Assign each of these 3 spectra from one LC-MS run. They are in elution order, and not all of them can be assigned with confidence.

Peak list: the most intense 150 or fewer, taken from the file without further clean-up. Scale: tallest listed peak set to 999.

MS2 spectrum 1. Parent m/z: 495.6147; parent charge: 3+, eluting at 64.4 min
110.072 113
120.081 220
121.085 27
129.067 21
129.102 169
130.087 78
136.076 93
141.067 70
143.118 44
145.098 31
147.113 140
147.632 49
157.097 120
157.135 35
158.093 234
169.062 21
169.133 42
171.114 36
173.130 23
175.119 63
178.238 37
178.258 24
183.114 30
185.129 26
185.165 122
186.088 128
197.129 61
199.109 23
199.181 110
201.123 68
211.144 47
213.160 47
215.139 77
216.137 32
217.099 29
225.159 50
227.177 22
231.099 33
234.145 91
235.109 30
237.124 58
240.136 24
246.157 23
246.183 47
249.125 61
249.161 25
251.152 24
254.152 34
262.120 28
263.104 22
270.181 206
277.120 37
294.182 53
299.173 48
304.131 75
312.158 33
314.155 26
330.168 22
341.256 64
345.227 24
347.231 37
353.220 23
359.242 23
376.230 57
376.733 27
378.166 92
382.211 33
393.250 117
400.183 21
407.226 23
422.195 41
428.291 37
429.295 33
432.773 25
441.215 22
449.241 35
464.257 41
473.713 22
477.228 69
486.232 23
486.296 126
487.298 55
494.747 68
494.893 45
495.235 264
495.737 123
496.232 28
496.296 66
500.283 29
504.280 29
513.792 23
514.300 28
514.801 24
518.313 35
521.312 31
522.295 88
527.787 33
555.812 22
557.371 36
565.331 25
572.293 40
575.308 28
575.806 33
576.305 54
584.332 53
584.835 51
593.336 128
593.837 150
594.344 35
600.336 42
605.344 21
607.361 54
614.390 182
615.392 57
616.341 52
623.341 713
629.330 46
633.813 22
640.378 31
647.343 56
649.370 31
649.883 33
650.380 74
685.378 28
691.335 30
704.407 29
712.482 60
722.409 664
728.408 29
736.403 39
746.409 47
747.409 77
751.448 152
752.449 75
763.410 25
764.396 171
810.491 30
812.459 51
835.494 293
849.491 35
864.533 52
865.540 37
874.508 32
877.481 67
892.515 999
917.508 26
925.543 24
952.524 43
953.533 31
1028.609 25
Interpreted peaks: 110.072 (immonium H), 129.102 (y1-H2O), 130.087 (y1-NH3), 136.076 (immonium Y), 147.113 (y1), 158.093 (a2), 169.062 (b2-NH3), 186.088 (b2), 216.137 (y2-H2O), 234.145 (y2), 270.181 (y5-H2O++), 299.173 (b3), 347.231 (y3), 376.230 (y7++), 376.733 (y7++ M+1), 432.773 (y8++), 514.300 (y9++), 514.801 (y9++ M+1), 557.371 (y5), 584.332 (y11-H2O++), 584.835 (y11-H2O++ M+1), 593.336 (y11++), 593.837 (y11++ M+1), 614.390 (y6), 615.392 (y6 M+1), 649.883 (y12++), 650.380 (y12++ M+1), 751.448 (y7), 752.449 (y7 M+1), 864.533 (y8), 865.540 (y8 M+1)
Leading candidate: NAIGTYLHGPLLSK isolated at M+1 (99%)

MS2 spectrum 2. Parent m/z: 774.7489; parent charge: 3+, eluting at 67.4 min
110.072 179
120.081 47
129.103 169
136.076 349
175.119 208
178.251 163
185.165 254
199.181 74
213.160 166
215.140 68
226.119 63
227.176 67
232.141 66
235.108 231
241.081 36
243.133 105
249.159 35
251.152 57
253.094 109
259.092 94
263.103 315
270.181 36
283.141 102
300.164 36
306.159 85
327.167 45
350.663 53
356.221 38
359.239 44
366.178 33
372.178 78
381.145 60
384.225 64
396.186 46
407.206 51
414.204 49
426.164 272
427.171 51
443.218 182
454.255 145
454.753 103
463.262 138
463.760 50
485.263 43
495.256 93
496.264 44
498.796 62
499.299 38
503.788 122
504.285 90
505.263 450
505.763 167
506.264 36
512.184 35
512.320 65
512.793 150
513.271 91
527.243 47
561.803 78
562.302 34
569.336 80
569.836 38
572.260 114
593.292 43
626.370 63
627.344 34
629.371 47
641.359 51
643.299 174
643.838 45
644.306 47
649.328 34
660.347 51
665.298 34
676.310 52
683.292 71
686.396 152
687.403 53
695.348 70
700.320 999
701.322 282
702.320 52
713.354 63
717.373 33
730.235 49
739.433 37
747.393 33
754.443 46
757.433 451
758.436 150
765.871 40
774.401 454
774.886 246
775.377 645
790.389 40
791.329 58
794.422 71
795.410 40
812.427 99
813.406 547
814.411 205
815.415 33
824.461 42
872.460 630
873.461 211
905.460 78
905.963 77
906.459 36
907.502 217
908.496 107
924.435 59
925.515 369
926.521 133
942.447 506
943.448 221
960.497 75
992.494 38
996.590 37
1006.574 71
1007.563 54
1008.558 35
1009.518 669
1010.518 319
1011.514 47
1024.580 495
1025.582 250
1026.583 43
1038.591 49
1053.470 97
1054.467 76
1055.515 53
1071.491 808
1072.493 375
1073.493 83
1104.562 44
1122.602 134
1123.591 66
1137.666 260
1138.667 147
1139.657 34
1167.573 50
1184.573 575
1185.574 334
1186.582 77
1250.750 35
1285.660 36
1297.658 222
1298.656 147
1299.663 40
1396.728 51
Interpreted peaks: 110.072 (immonium H), 175.119 (y1), 185.165 (a2), 199.181 (int II-CO), 213.160 (b2), 215.140 (int IE-CO), 227.176 (int II), 241.081 (int EE-H2O), 243.133 (int IE), 259.092 (int EE), 270.181 (b3), 306.159 (y2), 350.663 (y6++), 356.221 (int IIE), 372.178 (int IEE), 384.225 (b4), 407.206 (y7++), 443.218 (y3), 454.255 (b10-H2O++), 454.753 (b10-H2O++ M+1), 463.262 (b10++), 463.760 (b10++ M+1), 485.263 (int IIEE), 503.788 (b11-H2O++), 504.285 (b11-H2O++ M+1), 512.320 (b5), 512.793 (b11++), 513.271 (int PASGTV), 527.243 (y9-H2O++), 569.336 (b12++), 569.836 (b12++ M+1), 572.260 (y4), 643.299 (y5), 644.306 (y5 M+1), 649.328 (y11++), 683.292 (y6-NH3), 700.320 (y6), 701.322 (y6 M+1), 702.320 (y6 M+2), 813.406 (y7), 814.411 (y7 M+1), 815.415 (y7 M+2), 824.461 (b9), 905.460 (y17++), 905.963 (y17++ M+1), 906.459 (y17++ M+2), 907.502 (b10-H2O), 924.435 (y8-H2O), 925.515 (b10), 926.521 (b10 M+1), 942.447 (y8), 943.448 (y8 M+1), 960.497 (y18-H2O++), 996.590 (a11), 1006.574 (b11-H2O), 1024.580 (b11), 1025.582 (b11 M+1), 1026.583 (b11 M+2), 1053.470 (y9-H2O), 1054.467 (y9-H2O M+1), 1071.491 (y9), 1072.493 (y9 M+1), 1073.493 (y9 M+2), 1137.666 (b12), 1138.667 (b12 M+1), 1184.573 (y10), 1185.574 (y10 M+1), 1186.582 (y10 M+2), 1250.750 (b13), 1297.658 (y11), 1298.656 (y11 M+1), 1299.663 (y11 M+2), 1396.728 (y12)
Leading candidate: VLGNKPASGTVIIEELGAEHMR isolated at M+1 (99%)

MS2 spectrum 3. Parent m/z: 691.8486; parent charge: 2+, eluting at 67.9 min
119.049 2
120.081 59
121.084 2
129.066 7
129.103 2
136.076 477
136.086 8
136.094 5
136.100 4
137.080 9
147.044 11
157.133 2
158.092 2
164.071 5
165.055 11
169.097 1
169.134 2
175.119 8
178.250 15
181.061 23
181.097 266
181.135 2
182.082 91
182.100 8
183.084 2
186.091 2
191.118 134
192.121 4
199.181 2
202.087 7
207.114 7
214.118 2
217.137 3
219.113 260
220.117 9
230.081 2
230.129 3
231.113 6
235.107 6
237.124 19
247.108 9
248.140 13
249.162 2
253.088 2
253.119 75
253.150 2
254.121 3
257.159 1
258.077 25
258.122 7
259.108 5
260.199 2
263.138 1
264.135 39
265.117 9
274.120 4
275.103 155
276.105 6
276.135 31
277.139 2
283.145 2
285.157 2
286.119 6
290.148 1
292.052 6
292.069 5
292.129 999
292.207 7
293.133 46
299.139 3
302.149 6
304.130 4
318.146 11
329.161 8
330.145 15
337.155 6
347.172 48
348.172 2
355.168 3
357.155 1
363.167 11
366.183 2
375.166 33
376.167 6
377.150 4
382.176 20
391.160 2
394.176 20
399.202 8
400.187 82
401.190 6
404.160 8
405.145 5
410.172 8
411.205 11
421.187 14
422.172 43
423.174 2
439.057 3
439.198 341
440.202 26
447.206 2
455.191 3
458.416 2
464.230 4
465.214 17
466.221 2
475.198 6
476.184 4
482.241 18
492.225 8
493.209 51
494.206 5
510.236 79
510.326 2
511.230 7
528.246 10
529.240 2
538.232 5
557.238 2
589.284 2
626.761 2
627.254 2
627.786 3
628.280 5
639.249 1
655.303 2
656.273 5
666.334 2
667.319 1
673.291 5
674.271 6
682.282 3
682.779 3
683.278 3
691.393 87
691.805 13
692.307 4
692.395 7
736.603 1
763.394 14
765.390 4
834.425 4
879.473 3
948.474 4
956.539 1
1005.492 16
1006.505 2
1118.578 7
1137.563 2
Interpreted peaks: 120.081 (immonium F), 121.084 (immonium F M+1), 136.076 (immonium Y), 158.092 (y1-NH3), 175.119 (y1), 237.124 (a2), 247.108 (b2-H2O), 257.159 (y2-NH3), 265.117 (b2), 666.334 (y5), 763.394 (y6), 834.425 (y7), 948.474 (y8), 1005.492 (y9), 1118.578 (y10)
Leading candidate: TYIGNAPNFMVR (45%)

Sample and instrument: Taxonomy: Moorella thermoacetica ATCC 39073. Sample details: strain: ATCC 39073. The proteins underwent trypsin digestion. The fragmentation method was HCD, and the measurements were made on Orbitrap Fusion Lumos.